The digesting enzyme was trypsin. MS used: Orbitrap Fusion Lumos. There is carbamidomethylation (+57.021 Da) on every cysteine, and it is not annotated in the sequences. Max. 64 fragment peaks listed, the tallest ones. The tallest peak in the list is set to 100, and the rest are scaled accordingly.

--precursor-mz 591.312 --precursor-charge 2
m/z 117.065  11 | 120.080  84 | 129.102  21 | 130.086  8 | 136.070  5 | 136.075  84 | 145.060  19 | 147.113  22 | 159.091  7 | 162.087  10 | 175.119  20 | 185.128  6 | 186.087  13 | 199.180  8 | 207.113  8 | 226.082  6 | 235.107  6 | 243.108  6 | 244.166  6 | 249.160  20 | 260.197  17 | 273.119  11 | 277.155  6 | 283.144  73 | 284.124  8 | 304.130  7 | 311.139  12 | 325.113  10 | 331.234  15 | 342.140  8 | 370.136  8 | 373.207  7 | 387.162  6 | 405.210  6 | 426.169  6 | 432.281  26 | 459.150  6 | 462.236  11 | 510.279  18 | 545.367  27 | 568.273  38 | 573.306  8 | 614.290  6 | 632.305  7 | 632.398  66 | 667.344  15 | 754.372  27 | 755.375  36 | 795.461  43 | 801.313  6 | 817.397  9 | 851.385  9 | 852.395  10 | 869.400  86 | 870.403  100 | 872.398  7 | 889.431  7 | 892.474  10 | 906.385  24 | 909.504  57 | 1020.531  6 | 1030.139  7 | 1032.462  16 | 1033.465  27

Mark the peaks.
147.113 y1, 260.197 y2, 331.234 y3, 432.281 y4, 545.367 y5, 632.398 y6, 795.461 y7, 909.504 y8, 145.060 b2, 273.119 b3, 387.162 b4, 851.385 b8, 129.102 y1-H2O, 130.086 y1-NH3, 892.474 y8-NH3, 1020.531 y9-NH3, 510.279 y9-H2O(2+), 370.136 b4-NH3, 117.065 a2, 373.207 int(SLTA), 136.075 Imm-Y

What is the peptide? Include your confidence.
- SGQNYSLTALK (prob. 99%)

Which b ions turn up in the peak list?
b2, b3, b4 and b8.